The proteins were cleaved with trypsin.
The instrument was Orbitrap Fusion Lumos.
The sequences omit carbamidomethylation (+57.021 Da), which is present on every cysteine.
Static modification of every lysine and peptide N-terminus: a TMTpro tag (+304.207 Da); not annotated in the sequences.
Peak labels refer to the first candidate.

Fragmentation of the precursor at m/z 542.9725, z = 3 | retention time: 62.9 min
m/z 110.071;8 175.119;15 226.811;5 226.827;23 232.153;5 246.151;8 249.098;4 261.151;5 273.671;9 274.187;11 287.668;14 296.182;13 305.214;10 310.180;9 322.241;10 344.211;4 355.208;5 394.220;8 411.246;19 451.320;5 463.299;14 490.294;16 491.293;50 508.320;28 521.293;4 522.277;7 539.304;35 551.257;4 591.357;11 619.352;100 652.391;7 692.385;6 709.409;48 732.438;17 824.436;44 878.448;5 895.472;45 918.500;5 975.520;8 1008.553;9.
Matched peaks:
- imm H, 110.071
- y1, 175.119
- y2, 274.187
- cleaved tag, 305.214
- y6^2, 355.208
- y3-17, 394.220
- y3, 411.246
- a1, 463.299
- b1, 491.293
- y4-18, 521.293
- y4-17, 522.277
- y4, 539.304
- a2, 591.357
- b2, 619.352
- y5, 652.391
- y6-17, 692.385
- y6, 709.409
- b3, 732.438
- y7, 824.436
- y8-17, 878.448
- y8, 895.472
- b5, 918.500
- b6, 975.520
- y9, 1008.553
Possible sequences:
#1 WQIAN(deam)GIQHVR, 0.99
Calculated mass: 1625.8963 Da; Bonds covered: 10 of 10; Observed mass: 1625.896 Da